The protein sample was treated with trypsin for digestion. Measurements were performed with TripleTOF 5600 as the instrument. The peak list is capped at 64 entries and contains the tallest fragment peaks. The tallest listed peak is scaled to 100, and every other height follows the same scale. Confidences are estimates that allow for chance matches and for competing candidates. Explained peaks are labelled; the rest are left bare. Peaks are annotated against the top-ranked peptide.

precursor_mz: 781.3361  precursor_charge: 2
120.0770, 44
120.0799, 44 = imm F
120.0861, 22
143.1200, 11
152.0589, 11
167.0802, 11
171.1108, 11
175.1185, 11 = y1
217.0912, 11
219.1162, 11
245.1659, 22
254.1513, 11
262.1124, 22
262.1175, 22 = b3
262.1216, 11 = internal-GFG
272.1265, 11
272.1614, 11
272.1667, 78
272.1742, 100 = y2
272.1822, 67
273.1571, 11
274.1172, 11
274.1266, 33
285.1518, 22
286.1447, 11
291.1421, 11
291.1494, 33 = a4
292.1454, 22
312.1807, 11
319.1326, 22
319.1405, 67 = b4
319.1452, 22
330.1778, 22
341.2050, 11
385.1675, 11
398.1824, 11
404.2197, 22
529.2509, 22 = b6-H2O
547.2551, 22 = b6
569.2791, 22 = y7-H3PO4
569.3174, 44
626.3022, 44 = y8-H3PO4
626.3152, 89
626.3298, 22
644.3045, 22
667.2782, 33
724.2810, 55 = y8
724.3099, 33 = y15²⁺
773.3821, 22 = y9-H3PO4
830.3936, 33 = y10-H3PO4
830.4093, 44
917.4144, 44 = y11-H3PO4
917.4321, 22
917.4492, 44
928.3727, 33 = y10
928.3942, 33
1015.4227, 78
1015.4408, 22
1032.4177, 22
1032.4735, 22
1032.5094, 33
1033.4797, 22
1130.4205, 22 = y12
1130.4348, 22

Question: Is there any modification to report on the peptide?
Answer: Yes. The peptide carries the following: phosphorylation on S15.

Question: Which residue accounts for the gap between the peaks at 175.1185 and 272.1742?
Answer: It works out to 97.0557, which fits proline (P) (residue mass 97.0528).

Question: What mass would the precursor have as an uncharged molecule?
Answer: 1560.658 Da, from (m/z − 1.00728) × 2.

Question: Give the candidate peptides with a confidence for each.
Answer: GGFGLDSGFGGGGGS[Phospho]PR (secure, 99%)

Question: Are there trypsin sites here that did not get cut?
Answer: No site was missed.

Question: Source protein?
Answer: Intraflagellar transport protein 43 (IFT43, A8HYP5), residues 36 to 52.

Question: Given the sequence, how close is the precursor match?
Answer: Referenced to the computed m/z of 781.3252, the error is +14.0 ppm.

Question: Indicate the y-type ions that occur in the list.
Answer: y1, y2, y8, y10, y12 and y15.